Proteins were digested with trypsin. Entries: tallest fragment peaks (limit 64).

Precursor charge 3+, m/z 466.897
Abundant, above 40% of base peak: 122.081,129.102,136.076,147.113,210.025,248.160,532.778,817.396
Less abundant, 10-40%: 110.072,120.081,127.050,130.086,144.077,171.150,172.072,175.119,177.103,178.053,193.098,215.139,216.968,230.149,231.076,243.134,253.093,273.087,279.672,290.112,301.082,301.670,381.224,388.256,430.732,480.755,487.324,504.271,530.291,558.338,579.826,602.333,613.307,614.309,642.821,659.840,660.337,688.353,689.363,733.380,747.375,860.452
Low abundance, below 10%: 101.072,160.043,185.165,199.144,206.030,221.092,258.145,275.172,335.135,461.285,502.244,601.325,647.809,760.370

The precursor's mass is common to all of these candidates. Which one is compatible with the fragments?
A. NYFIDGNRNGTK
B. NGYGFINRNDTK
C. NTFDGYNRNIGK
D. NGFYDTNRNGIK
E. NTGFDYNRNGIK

It's B: NGYGFINRNDTK.

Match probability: 99%
Ions assigned: 120.08 imm. F, 129.10 y1-H2O, 130.09 y1-NH3, 136.08 imm. Y, 144.08 a2, 147.11 y1, 172.07 b2, 230.15 y2-H2O, 248.16 y2, 335.14 b3, 430.73 y7 2+, 504.27 y8 2+, 532.78 y9 2+, 614.31 y10 2+, 642.82 y11 2+, 747.38 y6, 860.45 y7